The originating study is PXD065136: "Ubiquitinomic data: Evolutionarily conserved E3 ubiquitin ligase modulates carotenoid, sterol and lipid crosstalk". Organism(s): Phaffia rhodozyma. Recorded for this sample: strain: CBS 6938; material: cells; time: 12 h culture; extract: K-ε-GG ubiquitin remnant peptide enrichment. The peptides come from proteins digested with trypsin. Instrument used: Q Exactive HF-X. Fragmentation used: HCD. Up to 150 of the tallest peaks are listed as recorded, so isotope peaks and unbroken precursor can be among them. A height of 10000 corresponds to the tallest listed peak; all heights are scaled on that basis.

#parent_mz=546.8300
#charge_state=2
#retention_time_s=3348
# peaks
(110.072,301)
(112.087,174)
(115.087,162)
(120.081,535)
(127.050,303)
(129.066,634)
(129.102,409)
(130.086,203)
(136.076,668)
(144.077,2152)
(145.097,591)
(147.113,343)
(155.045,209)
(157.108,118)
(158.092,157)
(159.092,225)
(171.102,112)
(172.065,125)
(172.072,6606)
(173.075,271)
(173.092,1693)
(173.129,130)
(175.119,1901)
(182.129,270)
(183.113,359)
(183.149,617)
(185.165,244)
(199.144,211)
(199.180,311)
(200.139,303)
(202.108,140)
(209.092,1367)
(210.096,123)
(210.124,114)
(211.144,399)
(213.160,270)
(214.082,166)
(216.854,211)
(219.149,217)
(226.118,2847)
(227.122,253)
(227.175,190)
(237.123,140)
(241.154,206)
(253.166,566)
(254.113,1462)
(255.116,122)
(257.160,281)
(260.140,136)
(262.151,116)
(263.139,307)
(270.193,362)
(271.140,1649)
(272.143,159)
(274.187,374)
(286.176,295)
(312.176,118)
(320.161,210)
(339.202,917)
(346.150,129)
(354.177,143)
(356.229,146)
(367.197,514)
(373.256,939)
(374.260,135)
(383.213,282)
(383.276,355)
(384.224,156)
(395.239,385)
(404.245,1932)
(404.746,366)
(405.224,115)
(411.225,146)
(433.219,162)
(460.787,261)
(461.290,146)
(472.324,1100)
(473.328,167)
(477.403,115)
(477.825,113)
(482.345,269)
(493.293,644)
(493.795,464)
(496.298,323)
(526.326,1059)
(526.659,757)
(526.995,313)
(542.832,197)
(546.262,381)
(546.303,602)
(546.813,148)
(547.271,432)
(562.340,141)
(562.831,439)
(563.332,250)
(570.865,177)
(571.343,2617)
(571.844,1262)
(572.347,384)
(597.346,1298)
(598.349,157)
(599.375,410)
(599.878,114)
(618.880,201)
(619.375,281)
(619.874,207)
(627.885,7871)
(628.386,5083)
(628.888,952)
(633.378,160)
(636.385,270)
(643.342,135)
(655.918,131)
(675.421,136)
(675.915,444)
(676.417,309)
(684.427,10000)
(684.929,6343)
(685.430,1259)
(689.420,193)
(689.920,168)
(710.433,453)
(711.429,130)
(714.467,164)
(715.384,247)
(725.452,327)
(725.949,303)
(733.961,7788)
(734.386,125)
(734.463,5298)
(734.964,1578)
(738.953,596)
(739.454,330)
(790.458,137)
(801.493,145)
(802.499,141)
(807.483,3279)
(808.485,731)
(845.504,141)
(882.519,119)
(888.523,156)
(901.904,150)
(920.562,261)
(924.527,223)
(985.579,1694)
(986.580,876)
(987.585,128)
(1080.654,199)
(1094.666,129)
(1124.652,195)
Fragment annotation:
ion	m/z
immonium H	110.072
immonium R-NH3	112.087
a2	145.097
y1-H2O	157.108
y1-NH3	158.092
b2	173.092
y1	175.119
b3	286.176
y2	312.176
y3	383.213
y7-H2O 2+	395.239
y7 2+	404.245
y7 2+ iso1	404.746
y8 2+	460.787
y8 2+ iso1	461.290
y4	496.298
y5	597.346
y5 iso1	598.349
y7-NH3	790.458
y7	807.483
y7 iso1	808.485
y8	920.562
First choice: TALPLTLAHR
Assignment confidence: 99%
Competing matches: none
Cleavages seen: 7 of 9 | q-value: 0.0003 | From protein: Uncharacterized conserved protein (A0A0F7SK20) | Location: 737-746 | Organism: Phaffia rhodozyma